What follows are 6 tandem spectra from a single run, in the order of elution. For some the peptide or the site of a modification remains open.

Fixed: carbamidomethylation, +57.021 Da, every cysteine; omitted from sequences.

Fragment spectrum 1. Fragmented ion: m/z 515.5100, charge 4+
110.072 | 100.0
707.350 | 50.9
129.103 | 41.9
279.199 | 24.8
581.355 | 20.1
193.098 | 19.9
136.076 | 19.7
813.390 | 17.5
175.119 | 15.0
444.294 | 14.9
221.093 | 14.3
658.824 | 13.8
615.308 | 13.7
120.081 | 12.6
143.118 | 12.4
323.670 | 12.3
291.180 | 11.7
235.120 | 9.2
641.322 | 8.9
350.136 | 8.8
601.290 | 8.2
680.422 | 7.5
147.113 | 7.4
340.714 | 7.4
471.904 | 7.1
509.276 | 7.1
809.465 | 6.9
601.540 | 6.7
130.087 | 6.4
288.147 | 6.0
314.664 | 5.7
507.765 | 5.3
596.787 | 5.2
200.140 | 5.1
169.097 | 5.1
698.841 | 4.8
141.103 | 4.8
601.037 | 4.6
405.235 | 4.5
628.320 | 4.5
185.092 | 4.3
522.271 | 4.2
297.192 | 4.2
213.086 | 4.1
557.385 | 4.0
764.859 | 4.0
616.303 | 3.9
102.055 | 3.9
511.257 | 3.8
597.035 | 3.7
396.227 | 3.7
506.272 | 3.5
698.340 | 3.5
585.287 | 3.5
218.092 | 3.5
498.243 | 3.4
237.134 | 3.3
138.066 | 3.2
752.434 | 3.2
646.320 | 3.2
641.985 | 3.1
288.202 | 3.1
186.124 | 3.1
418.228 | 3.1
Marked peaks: [(175.12, "y1+"), (288.20, "y2+"), (557.39, "y4+"), (279.20, "y4++"), (522.27, "y8++"), (615.31, "y10++"), (658.82, "y11++"), (707.35, "y12++"), (471.90, "y12+++"), (764.86, "y13++"), (813.39, "y14++"), (585.29, "y15+++"), (641.32, "y17+++"), (235.12, "b2+"), (646.32, "b6+"), (323.67, "b6++"), (752.43, "y6-NH3+"), (698.34, "y12-H2O++"), (698.84, "y12-NH3++"), (288.15, "b3-H2O+"), (628.32, "b6-H2O+"), (314.66, "b6-H2O++"), (511.26, "prec-NH3++++"), (141.10, "int. PA-CO"), (169.10, "int. PA"), (185.09, "int. PS"), (200.14, "int. AK"), (213.09, "int. PD"), (297.19, "int. PAK"), (509.28, "int. PAKPD"), (102.06, "immonium E"), (110.07, "immonium H")]
Candidates, best first: {"HPAKPDPSGECNPDLRLR": "99%"}
Elemental formula: C86H139N29O28S
Explained intensity: 56%
Organism: Homo sapiens

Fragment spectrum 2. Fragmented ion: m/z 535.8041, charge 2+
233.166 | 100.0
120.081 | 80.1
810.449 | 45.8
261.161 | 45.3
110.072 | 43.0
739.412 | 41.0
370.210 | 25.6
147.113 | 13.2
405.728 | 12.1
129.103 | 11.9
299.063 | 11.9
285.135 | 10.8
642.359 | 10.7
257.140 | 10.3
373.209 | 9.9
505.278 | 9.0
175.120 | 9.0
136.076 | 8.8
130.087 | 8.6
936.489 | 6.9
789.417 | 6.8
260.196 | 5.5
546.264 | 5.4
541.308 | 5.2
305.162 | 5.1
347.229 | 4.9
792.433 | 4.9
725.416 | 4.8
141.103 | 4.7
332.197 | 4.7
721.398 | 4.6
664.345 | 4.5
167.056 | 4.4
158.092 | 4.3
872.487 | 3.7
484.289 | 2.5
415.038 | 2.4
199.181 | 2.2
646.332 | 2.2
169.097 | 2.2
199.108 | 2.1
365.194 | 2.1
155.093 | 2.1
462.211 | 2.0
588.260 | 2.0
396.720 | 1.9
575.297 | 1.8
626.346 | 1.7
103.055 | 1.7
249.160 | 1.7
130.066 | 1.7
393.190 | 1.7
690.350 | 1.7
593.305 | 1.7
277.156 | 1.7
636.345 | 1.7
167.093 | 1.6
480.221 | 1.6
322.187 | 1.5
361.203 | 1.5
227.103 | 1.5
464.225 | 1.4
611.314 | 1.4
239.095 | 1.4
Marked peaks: [(147.11, "y1+"), (260.20, "y2+"), (347.23, "y3+"), (484.29, "y4+"), (541.31, "y5+"), (642.36, "y6+"), (739.41, "y7+"), (370.21, "y7++"), (810.45, "y8+"), (405.73, "y8++"), (261.16, "b2+"), (332.20, "b3+"), (129.10, "y1-H2O+"), (130.09, "y1-NH3+"), (721.40, "y7-H2O+"), (361.20, "y7-H2O++"), (792.43, "y8-H2O+"), (396.72, "y8-H2O++"), (233.17, "a2+"), (141.10, "int. AP-CO"), (169.10, "int. AP"), (199.11, "int. PT"), (393.19, "int. PTGH"), (480.22, "int. PTGHS"), (593.31, "int. PTGHSL"), (110.07, "immonium H"), (120.08, "immonium F")]
Candidates, best first: {"FIAPTGHSLK": "99%"}
Elemental formula: C50H79N13O13
Explained intensity: 76%

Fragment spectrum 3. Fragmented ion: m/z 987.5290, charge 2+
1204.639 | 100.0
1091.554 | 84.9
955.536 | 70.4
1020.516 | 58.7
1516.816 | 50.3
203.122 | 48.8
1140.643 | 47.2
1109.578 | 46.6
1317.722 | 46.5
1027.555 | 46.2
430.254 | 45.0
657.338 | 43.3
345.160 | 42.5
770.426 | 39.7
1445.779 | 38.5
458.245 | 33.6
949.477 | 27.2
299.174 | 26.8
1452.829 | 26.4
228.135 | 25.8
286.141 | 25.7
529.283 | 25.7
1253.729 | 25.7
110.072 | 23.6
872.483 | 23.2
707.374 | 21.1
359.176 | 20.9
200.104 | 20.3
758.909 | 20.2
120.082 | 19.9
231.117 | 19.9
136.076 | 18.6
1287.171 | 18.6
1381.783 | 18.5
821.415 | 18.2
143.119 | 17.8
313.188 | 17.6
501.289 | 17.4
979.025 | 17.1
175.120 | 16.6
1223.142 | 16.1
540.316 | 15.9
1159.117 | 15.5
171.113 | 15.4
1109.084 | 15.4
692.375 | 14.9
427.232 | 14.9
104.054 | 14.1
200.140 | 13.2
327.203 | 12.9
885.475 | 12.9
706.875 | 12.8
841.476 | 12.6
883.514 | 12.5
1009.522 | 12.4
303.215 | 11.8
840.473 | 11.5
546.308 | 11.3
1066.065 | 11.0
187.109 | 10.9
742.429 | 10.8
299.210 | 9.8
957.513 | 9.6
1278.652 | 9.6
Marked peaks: [(303.22, "y2+"), (692.38, "y5+"), (821.42, "y6+"), (949.48, "y7+"), (1020.52, "y8+"), (1091.55, "y9+"), (1204.64, "y10+"), (1317.72, "y11+"), (1445.78, "y12+"), (1516.82, "y13+"), (758.91, "y13++"), (872.48, "y16++"), (231.12, "b2+"), (345.16, "b4+"), (458.25, "b5+"), (529.28, "b6+"), (657.34, "b7+"), (770.43, "b8+"), (883.51, "b9+"), (546.31, "y4-NH3+"), (885.48, "y7-CH4SO+"), (1027.56, "y9-CH4SO+"), (1140.64, "y10-CH4SO+"), (1253.73, "y11-CH4SO+"), (1381.78, "y12-CH4SO+"), (1452.83, "y13-CH4SO+"), (840.47, "y16-CH4SO++"), (203.12, "a2+"), (501.29, "a6+"), (742.43, "a8+"), (955.54, "prec-CH4SO++"), (979.03, "prec-NH3++"), (143.12, "int. GI-CO"), (171.11, "int. GI"), (200.10, "int. AQ"), (228.14, "int. GGI"), (299.17, "int. GGIA"), (313.19, "int. IAQ"), (327.20, "int. VGGI"), (104.05, "immonium M")]
Candidates, best first: {"MVGGIAQIIAAQEEM[+15.9949]LRK": "99%"}
Elemental formula: C84H148N24O26S2
Explained intensity: 74%
Organism: Homo sapiens

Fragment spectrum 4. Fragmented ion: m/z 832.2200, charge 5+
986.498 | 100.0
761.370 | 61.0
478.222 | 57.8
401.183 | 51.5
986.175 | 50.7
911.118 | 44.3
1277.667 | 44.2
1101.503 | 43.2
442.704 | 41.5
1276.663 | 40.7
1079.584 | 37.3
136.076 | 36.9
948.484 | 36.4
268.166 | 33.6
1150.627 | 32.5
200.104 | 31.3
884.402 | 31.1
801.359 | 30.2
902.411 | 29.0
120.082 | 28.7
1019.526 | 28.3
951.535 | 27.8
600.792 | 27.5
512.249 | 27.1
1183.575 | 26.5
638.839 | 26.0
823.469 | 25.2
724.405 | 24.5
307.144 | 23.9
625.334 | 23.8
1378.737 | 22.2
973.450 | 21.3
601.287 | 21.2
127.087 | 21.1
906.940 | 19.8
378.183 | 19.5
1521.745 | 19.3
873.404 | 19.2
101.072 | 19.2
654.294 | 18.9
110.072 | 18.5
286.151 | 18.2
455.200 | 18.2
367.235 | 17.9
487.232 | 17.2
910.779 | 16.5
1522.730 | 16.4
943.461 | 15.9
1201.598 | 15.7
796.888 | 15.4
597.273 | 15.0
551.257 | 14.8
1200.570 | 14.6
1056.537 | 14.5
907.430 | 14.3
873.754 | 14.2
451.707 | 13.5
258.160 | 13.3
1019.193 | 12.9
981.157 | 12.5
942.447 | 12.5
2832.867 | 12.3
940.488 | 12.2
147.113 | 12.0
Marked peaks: [(147.11, "y1+"), (307.14, "y2+"), (378.18, "y3+"), (1521.75, "y13+"), (761.37, "y13++"), (796.89, "y14++"), (906.94, "y16++"), (942.45, "y17++"), (1183.58, "y22++"), (910.78, "y25+++"), (948.48, "y26+++"), (986.18, "y27+++"), (1019.19, "y28+++"), (1277.67, "y36+++"), (455.20, "b4+"), (597.27, "b6+"), (654.29, "b7+"), (801.36, "b8+"), (902.41, "b9+"), (973.45, "b10+"), (1101.50, "b11+"), (1200.57, "b12+"), (884.40, "b9-H2O+"), (200.10, "int. AQ"), (268.17, "int. APV"), (101.07, "immonium Q"), (110.07, "immonium H"), (120.08, "immonium F"), (136.08, "immonium Y"), (911.12, "y25+++ iso1"), (1019.53, "y28+++ iso1")]
Candidates, best first: {"PPMEAAGFTAQVIILNHPGQISAGYAPVLDCHTAHIACK at M+1": "85%"}
Elemental formula: C184H287N51O53S3
Explained intensity: 49%
Organism: Homo sapiens

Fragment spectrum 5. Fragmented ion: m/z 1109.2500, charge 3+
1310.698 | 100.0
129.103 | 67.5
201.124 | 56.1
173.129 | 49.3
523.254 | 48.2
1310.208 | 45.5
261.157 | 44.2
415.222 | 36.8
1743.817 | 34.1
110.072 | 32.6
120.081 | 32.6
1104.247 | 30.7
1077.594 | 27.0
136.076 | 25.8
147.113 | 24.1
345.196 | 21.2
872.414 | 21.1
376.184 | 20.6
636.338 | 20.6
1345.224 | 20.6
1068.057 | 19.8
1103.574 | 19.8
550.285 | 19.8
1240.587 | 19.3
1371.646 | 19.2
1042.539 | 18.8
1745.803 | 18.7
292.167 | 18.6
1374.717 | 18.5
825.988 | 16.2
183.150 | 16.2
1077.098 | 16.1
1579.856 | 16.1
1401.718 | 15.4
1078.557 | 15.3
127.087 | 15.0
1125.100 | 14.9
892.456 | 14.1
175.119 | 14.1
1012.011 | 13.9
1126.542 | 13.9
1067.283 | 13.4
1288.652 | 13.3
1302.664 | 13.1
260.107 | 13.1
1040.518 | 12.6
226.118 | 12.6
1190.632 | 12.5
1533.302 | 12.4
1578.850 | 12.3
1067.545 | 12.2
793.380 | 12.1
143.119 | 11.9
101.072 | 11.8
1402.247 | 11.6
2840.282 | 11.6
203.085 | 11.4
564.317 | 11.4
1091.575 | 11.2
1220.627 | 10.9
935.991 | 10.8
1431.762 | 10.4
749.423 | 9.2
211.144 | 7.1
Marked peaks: [(147.11, "y1+"), (261.16, "y2+"), (376.18, "y3+"), (523.25, "y4+"), (636.34, "y5+"), (749.42, "y6+"), (1310.70, "y22++"), (201.12, "b2+"), (415.22, "b4+"), (1012.01, "b17++"), (1125.10, "b19++"), (1402.25, "b24++"), (1533.30, "b26++"), (129.10, "y1-H2O+"), (173.13, "a2+"), (1103.57, "prec-NH3+++"), (292.17, "int. YK"), (101.07, "immonium Q"), (110.07, "immonium H"), (120.08, "immonium F"), (136.08, "immonium Y")]
Candidates, best first: {"SIVDYKPNLDLLEQQ[+0.9840]HQLIQEALIFDNK": "30%", "SIVDYKPNLDLLEQ[+0.9840]QHQLIQEALIFDNK": "25%", "SIVDYKPNLDLLEQQHQ[+0.9840]LIQEALIFDNK": "20%", "SIVDYKPN[+0.9840]LDLLEQQHQLIQEALIFDNK": "20%"}
Organism: Homo sapiens

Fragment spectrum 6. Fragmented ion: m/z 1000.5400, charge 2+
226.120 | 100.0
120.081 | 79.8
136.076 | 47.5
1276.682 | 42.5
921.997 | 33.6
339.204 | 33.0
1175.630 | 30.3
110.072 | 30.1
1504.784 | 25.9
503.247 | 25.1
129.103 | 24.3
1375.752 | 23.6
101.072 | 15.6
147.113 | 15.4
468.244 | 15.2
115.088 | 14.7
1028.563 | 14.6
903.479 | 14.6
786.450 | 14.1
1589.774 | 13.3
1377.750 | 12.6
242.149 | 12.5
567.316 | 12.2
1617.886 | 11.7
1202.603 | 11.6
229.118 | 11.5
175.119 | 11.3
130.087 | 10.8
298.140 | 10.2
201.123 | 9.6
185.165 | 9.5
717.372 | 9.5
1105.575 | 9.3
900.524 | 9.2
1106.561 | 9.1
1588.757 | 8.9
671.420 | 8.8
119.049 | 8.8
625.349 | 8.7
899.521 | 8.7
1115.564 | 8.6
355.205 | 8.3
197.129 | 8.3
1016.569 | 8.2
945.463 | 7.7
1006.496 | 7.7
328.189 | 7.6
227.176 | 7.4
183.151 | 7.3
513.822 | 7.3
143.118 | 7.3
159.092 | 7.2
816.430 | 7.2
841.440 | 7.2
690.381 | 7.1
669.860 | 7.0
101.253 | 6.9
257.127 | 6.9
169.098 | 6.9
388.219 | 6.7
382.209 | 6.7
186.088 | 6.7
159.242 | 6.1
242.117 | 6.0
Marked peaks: [(175.12, "y1+"), (671.42, "y6+"), (786.45, "y7+"), (899.52, "y8+"), (1028.56, "y9+"), (1175.63, "y10+"), (1276.68, "y11+"), (1375.75, "y12+"), (1504.78, "y13+"), (1617.89, "y14+"), (922.00, "y16++"), (382.21, "b4+"), (129.10, "a2+"), (339.20, "int. PQI"), (468.24, "int. PQIE"), (101.07, "immonium Q"), (120.08, "immonium F"), (900.52, "y8+ iso1")]
Candidates, best first: {"GVPQIEVTFEIDVNGILR at M+1": "85%"}
Elemental formula: C90H147N23O28
Explained intensity: 41%
Organism: Homo sapiens

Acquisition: The sample comes from Homo sapiens. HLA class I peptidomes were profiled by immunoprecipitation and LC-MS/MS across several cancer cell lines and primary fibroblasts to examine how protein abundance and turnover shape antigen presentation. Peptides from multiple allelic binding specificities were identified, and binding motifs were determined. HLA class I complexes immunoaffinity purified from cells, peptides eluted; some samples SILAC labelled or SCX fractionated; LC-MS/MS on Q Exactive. The sample: material: cells; extract: HLA class I bound peptides (immunoprecipitation); fraction: SCX fraction 3. For these spectra the fragmentation method was HCD.